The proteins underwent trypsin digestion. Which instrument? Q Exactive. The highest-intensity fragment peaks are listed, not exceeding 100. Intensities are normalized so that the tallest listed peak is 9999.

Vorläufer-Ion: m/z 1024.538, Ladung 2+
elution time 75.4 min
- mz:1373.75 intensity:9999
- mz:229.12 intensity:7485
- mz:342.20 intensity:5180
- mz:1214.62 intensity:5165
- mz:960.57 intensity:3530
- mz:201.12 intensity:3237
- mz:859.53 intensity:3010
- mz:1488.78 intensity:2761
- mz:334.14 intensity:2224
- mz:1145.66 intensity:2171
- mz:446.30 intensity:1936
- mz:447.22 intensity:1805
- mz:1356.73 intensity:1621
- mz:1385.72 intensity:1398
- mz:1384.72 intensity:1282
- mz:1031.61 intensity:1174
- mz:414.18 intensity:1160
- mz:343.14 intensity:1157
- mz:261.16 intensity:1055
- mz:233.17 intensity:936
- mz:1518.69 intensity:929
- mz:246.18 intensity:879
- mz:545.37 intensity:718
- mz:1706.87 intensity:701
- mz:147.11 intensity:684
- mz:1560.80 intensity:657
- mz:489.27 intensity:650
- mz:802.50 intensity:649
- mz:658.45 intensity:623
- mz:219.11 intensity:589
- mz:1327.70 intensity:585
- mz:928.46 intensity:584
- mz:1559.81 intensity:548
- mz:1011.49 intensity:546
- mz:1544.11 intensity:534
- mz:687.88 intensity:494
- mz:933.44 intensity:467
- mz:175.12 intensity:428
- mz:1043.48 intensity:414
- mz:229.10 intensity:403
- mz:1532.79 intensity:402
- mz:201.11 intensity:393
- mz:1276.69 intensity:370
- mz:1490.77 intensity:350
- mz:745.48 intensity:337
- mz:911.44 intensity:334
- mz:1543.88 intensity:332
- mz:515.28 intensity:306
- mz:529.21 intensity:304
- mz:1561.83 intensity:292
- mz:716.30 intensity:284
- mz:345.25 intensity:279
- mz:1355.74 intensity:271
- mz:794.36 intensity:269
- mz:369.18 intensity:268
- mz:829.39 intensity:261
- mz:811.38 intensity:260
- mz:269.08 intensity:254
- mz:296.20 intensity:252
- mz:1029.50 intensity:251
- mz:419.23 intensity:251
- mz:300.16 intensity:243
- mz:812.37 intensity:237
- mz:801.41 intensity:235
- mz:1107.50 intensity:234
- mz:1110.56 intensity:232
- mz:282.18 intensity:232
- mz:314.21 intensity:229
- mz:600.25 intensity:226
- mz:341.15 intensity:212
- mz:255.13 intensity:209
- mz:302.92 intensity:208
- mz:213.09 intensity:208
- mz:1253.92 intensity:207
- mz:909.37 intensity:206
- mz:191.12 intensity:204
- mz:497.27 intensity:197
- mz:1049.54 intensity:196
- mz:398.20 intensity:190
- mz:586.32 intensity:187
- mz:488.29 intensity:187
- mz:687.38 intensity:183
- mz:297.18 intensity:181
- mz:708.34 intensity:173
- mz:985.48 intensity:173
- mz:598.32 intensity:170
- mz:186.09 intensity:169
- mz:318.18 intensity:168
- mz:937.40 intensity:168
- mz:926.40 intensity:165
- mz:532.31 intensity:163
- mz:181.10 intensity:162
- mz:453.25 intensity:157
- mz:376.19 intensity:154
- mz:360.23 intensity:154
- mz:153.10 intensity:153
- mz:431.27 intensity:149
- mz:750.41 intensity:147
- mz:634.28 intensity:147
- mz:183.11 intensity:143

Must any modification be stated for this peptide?
No reportable modification.

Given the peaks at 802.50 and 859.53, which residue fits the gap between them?
Spacing 57.03 -> glycine (G), residue mass 57.02.

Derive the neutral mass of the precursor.
2047.061 Da, where the mass equals 2 times (m/z − 1.00728).

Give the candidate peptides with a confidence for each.
  DLIFADPMNATGGSLVTVVK (0.99)

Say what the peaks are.
- 1373.75: y14
- 229.12: b2
- 342.20: b3
- 960.57: y10
- 201.12: a2
- 859.53: y9
- 1488.78: y15
- 334.14: internal FAD
- 1145.66: y12
- 446.30: y4
- 447.22: internal IFAD
- 1356.73: y14-NH3
- 1031.61: y11
- 414.18: internal PMNA
- 343.14: internal PMN
- 261.16: internal IF
- 233.17: internal IF-CO
- 246.18: y2
- 545.37: y5
- 1706.87: y17
- 147.11: y1
- 489.27: b4
- 802.50: y8
- 658.45: y6
- 219.11: internal FA
- 1559.81: y16
- 229.10: internal PM
- 201.11: internal PM-CO
- 1276.69: y13
- 745.48: y7
- 345.25: y3
- 1355.74: y14-H2O
- 314.21: a3
- 213.09: internal DP
- 191.12: internal FA-CO
- 687.38: y14(2+)
- 186.09: internal NA

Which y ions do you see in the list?
y1, y2, y3, y4, y5, y6, y7, y8, y9, y10, y11, y12, y13, y14, y15, y16 and y17.

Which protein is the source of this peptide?
Uracil phosphoribosyltransferase (upp, A0A0B7GS01, Treponema phagedenis), residues 232 to 251; number of other genes with the same peptide: 4.

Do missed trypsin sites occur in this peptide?
Missed sites: 0.